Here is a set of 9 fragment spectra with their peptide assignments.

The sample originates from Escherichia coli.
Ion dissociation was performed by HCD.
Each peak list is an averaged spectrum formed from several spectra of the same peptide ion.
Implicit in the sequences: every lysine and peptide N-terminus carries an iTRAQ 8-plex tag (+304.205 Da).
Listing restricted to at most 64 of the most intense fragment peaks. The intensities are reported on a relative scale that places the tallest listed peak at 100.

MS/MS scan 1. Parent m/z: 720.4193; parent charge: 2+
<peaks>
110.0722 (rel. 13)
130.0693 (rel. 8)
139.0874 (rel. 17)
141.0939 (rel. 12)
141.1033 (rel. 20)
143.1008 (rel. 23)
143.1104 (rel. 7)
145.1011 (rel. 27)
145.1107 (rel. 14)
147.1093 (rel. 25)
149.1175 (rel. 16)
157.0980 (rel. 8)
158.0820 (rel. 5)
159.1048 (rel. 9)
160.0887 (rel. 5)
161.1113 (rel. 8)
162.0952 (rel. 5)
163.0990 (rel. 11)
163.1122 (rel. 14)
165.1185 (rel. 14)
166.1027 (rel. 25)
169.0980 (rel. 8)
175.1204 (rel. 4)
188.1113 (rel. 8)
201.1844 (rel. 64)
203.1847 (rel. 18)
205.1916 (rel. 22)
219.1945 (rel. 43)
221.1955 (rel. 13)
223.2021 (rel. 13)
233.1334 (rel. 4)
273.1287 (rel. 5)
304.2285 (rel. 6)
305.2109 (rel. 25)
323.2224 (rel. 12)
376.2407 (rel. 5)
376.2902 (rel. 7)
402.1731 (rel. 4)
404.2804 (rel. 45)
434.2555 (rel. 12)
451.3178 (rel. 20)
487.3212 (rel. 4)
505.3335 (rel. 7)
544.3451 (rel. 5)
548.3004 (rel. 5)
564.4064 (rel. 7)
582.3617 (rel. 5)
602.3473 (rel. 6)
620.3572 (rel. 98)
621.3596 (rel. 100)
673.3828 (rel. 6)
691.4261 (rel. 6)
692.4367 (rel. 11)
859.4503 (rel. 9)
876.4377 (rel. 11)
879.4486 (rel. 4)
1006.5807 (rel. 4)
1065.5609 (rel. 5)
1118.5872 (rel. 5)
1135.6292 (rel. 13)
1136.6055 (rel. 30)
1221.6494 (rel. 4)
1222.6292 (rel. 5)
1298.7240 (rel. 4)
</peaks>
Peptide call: EGGVNDLK, 0.90
Cleavages seen: 4 of 7
Labelled peaks:
y1	451.3178
y2	564.4064
y7	1006.5807
b1	434.2555
b3	548.3004
b6	876.4377
intact tag	305.2109

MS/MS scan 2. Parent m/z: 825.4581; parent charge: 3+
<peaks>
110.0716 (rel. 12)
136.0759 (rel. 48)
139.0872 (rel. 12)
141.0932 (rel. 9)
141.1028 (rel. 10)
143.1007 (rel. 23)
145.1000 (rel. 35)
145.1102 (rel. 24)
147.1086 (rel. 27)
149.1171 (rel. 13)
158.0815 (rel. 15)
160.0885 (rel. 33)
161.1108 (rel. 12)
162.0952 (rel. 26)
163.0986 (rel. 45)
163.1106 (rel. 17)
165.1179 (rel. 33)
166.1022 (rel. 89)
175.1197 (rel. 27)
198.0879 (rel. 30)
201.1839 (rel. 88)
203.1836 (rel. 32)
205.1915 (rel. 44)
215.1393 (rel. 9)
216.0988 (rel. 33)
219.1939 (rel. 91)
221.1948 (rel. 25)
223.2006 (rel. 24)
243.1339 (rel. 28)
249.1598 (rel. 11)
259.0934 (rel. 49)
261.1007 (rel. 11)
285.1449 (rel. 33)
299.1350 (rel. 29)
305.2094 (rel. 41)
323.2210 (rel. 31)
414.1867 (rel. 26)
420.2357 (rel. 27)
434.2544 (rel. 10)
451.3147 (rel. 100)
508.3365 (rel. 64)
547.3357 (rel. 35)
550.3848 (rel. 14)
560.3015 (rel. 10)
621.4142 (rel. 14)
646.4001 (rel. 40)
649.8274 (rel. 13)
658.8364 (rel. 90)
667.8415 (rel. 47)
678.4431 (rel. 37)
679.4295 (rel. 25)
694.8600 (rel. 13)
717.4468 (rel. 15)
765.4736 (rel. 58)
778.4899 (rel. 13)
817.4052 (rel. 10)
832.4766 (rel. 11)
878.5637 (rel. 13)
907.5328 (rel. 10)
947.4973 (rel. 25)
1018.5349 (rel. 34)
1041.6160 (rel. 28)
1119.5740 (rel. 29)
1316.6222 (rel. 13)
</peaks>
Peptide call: ELVADDATNTVYISGIGK, 0.99
Cleavages seen: 15 of 17
Labelled peaks:
y1	451.3147
y2	508.3365
y3	621.4142
y4	678.4431
y5	765.4736
y6	878.5637
y7	1041.6160
b1	434.2544
b2	547.3357
b3	646.4001
b4	717.4468
b5	832.4766
b6	947.4973
b7	1018.5349
b8	1119.5740
Y immonium	136.0759
intact tag	305.2094

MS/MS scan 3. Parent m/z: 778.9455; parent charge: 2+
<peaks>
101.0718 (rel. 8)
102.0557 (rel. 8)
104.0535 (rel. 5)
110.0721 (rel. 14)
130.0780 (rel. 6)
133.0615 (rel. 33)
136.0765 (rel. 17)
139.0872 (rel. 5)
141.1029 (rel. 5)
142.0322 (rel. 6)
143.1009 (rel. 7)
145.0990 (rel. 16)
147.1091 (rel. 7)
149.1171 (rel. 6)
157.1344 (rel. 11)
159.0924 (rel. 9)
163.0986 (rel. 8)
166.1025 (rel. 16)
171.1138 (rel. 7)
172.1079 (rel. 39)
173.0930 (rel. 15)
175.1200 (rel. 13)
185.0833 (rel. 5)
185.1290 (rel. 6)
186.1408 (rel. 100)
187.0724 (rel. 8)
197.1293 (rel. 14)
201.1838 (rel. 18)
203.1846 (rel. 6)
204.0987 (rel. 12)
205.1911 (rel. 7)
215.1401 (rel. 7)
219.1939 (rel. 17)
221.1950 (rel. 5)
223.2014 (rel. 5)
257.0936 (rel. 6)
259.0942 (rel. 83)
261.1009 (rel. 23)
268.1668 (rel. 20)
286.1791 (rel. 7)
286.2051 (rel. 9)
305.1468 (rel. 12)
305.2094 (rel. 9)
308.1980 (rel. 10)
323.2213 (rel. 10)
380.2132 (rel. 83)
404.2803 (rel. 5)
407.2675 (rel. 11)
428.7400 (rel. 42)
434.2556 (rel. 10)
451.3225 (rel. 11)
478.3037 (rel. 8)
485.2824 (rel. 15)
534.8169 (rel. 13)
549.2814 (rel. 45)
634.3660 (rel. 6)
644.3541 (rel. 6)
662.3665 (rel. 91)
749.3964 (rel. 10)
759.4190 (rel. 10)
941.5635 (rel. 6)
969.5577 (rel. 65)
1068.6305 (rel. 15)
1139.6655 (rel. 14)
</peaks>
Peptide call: EDLPPLVALTAN, 0.99
Cleavages seen: 10 of 11
Labelled peaks:
y1	133.0615
y2	204.0987
y3	305.1468
b1	434.2556
b2	549.2814
b3	662.3665
b4	759.4190
b6	969.5577
b7	1068.6305
b8	1139.6655
y2-NH3	187.0724
b3-H2O	644.3541
a3	634.3660
a6	941.5635
int ALT-H2O	268.1668
int ALT	286.1791
int LPP	308.1980
int PPLV	407.2675
int PPLVA	478.3037
E immonium	102.0557
intact tag	305.2094

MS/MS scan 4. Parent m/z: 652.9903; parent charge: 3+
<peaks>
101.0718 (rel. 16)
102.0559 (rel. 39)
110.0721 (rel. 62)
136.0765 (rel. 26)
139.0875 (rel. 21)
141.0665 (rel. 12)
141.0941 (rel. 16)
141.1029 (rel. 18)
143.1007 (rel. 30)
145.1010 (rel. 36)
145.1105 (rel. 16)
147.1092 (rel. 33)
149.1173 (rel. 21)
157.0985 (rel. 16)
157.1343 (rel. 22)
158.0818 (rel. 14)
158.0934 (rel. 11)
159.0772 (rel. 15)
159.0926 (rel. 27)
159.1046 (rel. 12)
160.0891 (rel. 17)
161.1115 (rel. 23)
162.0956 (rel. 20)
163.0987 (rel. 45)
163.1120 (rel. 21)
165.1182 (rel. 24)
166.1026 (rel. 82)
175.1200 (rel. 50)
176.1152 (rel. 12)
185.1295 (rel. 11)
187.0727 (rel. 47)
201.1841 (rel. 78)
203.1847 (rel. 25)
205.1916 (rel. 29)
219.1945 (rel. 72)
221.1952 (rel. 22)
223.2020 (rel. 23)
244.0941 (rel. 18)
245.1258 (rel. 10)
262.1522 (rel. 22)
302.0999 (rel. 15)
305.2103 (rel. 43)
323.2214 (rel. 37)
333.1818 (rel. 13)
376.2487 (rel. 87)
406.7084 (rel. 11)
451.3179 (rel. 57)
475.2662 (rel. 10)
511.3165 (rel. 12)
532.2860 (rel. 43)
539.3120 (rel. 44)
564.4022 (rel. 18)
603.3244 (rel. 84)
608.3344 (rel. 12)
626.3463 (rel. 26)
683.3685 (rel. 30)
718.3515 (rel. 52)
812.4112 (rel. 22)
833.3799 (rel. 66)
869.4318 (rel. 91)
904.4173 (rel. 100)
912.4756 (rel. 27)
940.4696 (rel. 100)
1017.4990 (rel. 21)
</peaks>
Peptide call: AYSGEGAIADDAGNVSR, 0.99
Cleavages seen: 15 of 16
Labelled peaks:
y1	175.1200
y2	262.1522
y4	475.2662
y5	532.2860
y6	603.3244
y7	718.3515
y8	833.3799
y9	904.4173
y10	1017.4990
b1	376.2487
b2	539.3120
b3	626.3463
b4	683.3685
b5	812.4112
b6	869.4318
b7	940.4696
y1-NH3	158.0934
y2-NH3	245.1258
b3-H2O	608.3344
a2	511.3165
a7	912.4756
int AI-CO	157.1343
int GE-CO	159.0772
int AI	185.1295
int GE	187.0727
int GEG	244.0941
int ADD	302.0999
E immonium	102.0559
Y immonium	136.0765
intact tag	305.2103

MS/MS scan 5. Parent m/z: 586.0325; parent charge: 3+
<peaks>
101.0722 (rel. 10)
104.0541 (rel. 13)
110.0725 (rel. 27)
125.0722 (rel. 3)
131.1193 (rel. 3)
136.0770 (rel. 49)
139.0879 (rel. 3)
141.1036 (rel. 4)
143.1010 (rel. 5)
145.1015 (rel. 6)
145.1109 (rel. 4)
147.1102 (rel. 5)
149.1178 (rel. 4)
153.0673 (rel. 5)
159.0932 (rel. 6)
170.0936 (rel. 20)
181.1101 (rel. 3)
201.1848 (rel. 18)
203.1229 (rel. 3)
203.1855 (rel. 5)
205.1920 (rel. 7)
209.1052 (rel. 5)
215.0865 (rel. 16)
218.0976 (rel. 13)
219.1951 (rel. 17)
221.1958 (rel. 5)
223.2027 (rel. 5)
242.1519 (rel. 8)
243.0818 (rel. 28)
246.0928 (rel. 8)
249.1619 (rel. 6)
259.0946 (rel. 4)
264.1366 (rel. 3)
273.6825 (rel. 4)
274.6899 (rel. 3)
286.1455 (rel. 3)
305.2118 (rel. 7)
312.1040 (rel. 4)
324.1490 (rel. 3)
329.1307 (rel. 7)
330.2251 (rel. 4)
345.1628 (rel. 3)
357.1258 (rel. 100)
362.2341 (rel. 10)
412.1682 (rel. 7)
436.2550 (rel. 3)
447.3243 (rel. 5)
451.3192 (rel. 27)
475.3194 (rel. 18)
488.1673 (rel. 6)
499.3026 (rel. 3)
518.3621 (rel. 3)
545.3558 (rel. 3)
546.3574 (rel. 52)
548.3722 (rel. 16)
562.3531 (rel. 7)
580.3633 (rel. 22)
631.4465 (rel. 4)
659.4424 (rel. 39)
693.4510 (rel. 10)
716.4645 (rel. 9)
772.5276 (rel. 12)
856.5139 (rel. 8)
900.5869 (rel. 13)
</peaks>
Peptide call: GIAILQYLEK, 0.99
Cleavages seen: 9 of 9
Labelled peaks:
y1	451.3192
y2	580.3633
y3	693.4510
y4	856.5139
b1	362.2341
b2	475.3194
b3	546.3574
b4	659.4424
b5	772.5276
b6	900.5869
y2-H2O	562.3531
a2	447.3243
a3	518.3621
a4	631.4465
Q immonium	101.0722
Y immonium	136.0770
intact tag	305.2118

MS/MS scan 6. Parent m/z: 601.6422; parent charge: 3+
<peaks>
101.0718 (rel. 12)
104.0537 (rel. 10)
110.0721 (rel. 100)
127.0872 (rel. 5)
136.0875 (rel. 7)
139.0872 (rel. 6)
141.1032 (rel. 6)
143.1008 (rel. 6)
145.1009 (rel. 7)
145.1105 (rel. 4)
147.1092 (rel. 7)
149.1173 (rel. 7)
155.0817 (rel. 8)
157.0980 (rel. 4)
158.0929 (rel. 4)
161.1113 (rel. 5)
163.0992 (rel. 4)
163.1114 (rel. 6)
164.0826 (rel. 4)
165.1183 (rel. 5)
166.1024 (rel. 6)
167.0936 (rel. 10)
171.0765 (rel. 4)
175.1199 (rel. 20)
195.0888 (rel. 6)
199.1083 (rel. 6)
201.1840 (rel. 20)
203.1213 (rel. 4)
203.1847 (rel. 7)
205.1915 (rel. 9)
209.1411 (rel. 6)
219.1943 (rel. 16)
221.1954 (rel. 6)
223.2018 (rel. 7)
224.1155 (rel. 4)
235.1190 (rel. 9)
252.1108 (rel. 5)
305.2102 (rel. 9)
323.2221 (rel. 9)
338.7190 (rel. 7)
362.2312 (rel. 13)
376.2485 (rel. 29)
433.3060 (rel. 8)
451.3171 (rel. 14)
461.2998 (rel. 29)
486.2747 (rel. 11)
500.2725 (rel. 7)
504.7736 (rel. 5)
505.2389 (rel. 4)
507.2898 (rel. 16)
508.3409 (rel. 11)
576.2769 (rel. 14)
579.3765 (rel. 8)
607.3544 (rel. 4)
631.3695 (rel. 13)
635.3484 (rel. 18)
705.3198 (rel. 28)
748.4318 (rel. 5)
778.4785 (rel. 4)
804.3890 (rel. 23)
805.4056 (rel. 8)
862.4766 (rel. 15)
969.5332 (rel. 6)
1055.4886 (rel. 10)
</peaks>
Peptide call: AMQLGGHVEASNER, 0.99
Cleavages seen: 10 of 13
Labelled peaks:
y1	175.1199
y4	505.2389
y5	576.2769
y6	705.3198
y7	804.3890
y10	1055.4886
b1	376.2485
b2	507.2898
b3	635.3484
b4	748.4318
b6	862.4766
b7²⁺	500.2725
y1-NH3	158.0929
a3	607.3544
int GH-CO	167.0936
int GH	195.0888
int GGH	252.1108
Q immonium	101.0718
M immonium	104.0537
H immonium	110.0721
intact tag	305.2102
y7 M+1	805.4056

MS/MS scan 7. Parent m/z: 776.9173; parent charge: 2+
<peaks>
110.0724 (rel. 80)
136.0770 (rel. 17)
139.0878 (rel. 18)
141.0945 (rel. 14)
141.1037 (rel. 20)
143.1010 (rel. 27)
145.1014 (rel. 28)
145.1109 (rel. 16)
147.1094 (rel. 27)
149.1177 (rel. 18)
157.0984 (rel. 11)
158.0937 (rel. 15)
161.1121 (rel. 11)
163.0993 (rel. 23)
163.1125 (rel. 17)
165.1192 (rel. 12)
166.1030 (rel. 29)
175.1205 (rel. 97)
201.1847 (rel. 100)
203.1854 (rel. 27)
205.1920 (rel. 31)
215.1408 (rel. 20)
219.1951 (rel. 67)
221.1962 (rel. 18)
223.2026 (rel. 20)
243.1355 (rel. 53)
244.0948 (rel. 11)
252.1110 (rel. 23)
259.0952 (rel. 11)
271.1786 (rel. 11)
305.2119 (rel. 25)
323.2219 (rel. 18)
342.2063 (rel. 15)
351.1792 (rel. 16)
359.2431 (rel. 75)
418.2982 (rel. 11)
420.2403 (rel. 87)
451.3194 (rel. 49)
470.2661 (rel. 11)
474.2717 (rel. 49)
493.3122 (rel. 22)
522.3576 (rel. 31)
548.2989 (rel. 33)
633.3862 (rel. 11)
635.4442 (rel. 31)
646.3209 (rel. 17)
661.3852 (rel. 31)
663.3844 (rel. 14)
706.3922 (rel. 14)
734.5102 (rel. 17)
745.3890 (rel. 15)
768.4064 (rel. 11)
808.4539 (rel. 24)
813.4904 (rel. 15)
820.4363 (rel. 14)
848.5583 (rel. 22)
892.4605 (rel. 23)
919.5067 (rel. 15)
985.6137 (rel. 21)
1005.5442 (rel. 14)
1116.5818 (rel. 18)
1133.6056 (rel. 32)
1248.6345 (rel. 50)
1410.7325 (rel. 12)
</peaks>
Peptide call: DQLFVGDDAIR, 0.99
Cleavages seen: 8 of 10
Labelled peaks:
y1	175.1205
y3	359.2431
y4	474.2717
y6	646.3209
y7	745.3890
y8	892.4605
y9	1005.5442
y10	1133.6056
b1	420.2403
b2	548.2989
b3	661.3852
b4	808.4539
y1-NH3	158.0937
y2-NH3	271.1786
y10-NH3	1116.5818
a3	633.3862
precursor-NH3²⁺	768.4064
intact tag	305.2119

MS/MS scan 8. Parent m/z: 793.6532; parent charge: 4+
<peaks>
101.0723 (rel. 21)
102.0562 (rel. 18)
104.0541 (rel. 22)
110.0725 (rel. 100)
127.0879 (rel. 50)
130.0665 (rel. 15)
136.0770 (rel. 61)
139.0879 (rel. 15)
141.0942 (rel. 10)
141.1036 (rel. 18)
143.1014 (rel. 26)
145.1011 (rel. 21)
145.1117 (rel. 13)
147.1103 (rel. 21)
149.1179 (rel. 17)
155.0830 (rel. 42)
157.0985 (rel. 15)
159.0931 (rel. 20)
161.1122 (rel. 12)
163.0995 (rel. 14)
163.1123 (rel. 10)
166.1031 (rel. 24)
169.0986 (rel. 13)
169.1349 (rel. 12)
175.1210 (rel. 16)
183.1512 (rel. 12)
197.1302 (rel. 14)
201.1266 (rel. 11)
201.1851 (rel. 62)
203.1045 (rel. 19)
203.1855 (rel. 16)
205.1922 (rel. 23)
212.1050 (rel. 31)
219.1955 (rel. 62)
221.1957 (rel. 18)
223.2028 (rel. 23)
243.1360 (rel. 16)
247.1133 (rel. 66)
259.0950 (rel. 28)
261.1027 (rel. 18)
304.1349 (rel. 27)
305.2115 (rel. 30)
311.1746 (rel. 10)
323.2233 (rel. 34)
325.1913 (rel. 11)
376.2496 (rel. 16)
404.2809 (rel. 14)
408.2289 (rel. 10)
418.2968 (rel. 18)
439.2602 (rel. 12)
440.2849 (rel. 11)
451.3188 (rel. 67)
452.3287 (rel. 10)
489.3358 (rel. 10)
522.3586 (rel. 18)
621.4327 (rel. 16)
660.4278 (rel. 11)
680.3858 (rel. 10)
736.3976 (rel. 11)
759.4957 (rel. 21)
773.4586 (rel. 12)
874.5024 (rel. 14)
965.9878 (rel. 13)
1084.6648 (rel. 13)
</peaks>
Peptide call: ALAAGADVVHFDVMDNHYVPNLTIGPM, 0.90
Cleavages seen: 7 of 26
Labelled peaks:
y2	247.1133
y3	304.1349
b1	376.2496
b2	489.3358
b7	874.5024
b12²⁺	736.3976
b16²⁺	965.9878
int VPN	311.1746
int PNL	325.1913
M immonium	104.0541
H immonium	110.0725
Y immonium	136.0770
intact tag	305.2115

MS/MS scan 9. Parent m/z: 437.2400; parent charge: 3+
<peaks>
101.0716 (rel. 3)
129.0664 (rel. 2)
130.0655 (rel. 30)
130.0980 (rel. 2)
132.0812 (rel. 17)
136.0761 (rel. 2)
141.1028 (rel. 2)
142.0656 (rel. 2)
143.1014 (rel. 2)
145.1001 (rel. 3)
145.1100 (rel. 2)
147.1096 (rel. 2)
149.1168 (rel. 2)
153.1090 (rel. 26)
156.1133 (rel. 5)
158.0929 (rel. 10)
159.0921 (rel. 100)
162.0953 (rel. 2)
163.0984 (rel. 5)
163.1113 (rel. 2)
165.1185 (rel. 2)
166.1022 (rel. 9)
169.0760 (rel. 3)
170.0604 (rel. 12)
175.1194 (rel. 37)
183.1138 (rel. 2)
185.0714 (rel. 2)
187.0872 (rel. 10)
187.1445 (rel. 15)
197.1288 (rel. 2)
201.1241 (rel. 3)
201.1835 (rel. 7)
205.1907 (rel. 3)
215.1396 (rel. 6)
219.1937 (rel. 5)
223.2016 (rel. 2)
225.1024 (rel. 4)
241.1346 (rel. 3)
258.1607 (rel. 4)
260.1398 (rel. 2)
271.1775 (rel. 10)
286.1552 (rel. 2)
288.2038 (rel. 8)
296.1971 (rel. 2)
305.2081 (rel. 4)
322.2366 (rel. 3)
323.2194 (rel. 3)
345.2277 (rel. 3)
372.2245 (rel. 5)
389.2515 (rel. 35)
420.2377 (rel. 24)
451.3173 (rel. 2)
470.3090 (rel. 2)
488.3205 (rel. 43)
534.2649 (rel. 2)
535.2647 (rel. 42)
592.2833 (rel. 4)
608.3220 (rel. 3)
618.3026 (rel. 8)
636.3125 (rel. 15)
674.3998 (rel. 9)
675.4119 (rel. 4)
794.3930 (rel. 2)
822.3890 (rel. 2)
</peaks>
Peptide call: DDTWVTLR, 0.99
Cleavages seen: 7 of 7
Labelled peaks:
y1	175.1194
y2	288.2038
y3	389.2515
y4	488.3205
y5	674.3998
b1	420.2377
b2	535.2647
b3	636.3125
b4	822.3890
y1-NH3	158.0929
y2-NH3	271.1775
y3-NH3	372.2245
y4-H2O	470.3090
b3-H2O	618.3026
a3	608.3220
a4	794.3930
int VT-H2O	183.1138
int TL-CO	187.1445
int TL-H2O	197.1288
int VT	201.1241
int TL	215.1396
int WV-CO	258.1607
int WV	286.1552
W immonium	159.0921
intact tag	305.2081
y5 M+1	675.4119